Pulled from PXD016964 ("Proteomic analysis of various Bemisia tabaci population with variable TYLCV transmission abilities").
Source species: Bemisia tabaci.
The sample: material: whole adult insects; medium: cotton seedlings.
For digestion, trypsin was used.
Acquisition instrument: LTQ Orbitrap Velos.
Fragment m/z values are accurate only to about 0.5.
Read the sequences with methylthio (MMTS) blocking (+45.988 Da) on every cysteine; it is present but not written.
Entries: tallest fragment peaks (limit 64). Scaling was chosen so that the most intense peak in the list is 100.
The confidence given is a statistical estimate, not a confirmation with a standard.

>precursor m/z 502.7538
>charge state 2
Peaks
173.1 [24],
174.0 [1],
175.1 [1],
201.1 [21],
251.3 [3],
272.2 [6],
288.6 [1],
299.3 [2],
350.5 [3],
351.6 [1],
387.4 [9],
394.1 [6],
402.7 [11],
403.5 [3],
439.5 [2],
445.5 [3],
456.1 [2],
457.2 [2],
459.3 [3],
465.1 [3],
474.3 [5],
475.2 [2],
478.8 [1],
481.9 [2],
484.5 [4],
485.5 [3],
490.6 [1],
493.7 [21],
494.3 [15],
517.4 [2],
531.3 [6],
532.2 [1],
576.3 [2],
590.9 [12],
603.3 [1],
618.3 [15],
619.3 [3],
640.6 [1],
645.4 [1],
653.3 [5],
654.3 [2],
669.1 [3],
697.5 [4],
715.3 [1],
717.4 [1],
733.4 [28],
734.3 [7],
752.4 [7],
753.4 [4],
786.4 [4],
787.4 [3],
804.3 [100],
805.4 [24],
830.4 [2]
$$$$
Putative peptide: SLADSENLR (0.99)
PTMs: none | Calculated monoisotopic mass: 1003.4934 Da | Cleavages seen: 7 of 8 | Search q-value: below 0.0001 | Neutral mass: 1003.493 Da | Order not shown by the fragments: N7-L8
Annotation:
mz,ion
173.1,a2
175.1,y1
201.1,b2
272.2,b3
402.7,y7²⁺
459.3,y8²⁺
474.3,b5
475.2,b5 iso1
493.7,parent-H2O²⁺
531.3,y4
532.2,y4 iso1
603.3,b6
618.3,y5
619.3,y5 iso1
733.4,y6
734.3,y6 iso1
786.4,y7-H2O
804.3,y7
805.4,y7 iso1
830.4,b8